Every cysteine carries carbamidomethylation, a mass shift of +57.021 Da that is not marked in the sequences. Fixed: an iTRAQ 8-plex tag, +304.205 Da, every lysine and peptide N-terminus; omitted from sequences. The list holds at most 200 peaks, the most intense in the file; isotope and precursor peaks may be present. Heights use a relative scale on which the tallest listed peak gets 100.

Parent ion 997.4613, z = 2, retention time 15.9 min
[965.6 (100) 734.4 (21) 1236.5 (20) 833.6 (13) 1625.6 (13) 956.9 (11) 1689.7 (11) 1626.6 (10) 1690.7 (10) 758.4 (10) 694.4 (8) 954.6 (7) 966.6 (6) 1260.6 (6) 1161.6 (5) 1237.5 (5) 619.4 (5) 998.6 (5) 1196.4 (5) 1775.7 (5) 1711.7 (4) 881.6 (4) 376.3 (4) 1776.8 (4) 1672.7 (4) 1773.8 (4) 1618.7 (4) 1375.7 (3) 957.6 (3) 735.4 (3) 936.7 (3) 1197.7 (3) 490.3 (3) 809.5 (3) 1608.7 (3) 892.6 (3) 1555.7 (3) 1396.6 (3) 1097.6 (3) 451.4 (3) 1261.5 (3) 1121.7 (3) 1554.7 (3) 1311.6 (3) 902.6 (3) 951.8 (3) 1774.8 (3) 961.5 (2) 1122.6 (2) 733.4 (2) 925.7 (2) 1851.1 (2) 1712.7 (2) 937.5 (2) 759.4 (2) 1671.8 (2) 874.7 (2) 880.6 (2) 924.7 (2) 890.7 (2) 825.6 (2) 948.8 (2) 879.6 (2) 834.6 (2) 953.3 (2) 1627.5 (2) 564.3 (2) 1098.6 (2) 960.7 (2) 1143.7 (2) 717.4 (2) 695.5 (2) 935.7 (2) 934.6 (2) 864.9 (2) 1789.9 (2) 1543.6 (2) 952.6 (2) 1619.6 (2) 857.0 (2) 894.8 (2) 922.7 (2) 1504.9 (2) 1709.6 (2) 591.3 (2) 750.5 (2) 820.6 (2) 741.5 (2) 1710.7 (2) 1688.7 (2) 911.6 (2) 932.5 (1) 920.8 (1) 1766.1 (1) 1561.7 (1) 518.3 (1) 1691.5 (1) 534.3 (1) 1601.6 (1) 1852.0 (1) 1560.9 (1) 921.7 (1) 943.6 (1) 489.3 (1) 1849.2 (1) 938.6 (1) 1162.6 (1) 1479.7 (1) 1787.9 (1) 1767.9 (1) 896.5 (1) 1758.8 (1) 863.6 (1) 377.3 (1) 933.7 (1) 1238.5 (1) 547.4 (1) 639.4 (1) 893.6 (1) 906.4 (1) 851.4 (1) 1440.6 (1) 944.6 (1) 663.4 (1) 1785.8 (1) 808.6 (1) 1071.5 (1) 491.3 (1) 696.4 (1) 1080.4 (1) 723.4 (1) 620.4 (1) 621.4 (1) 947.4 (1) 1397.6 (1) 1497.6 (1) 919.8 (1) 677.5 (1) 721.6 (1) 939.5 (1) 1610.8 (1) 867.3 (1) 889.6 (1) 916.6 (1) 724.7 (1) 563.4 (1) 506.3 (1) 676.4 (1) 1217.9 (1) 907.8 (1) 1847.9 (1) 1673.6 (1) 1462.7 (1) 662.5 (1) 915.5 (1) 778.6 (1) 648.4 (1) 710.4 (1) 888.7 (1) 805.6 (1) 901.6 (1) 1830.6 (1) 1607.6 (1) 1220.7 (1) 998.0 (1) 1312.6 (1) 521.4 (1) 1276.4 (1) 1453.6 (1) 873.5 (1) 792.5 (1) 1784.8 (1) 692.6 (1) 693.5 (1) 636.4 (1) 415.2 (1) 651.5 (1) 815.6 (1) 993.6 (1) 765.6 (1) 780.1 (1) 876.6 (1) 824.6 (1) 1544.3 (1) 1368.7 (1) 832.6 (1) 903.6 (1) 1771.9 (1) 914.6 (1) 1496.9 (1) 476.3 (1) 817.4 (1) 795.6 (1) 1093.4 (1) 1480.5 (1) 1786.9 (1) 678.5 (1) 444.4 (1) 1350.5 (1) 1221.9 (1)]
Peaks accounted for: 451.4 y1 +K, 758.4 y3 +CM(+15.99), 1161.6 y6 +CQD, 1260.6 y7 +V, 1375.7 y8 +D, 1618.7 y10 +NE, 376.3 b1 +A, 490.3 b2 +N, 619.4 b3 +E, 734.4 b4 +D, 833.6 b5 +V, 1236.5 b8 +CQD, 1396.6 b9 +C, 965.6 a6, 377.3 b1 isotope, 491.3 b2 isotope, 620.4 b3 isotope, 735.4 b4 isotope, 759.4 y3 isotope, 834.6 b5 isotope, 1162.6 y6 isotope, 1237.5 b8 isotope, 1261.5 y7 isotope, 1397.6 b9 isotope, 1619.6 y10 isotope
Peptide candidates:
1. ANEDVCQDCM(+15.99)K, secure, 99%
Calculated monoisotopic mass: 1992.9165 Da | Precursor error: -4.2 ppm | Share of listed intensity explained: 40% | Bond coverage: 8 of 10

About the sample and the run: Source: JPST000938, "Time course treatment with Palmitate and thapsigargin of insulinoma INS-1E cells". This one is from Rattus rattus. The protease here was trypsin. The peptide ions were fragmented by CID; the mass spectrometer was LTQ Orbitrap Velos. MS2 resolution: low (0.5 m/z tolerance).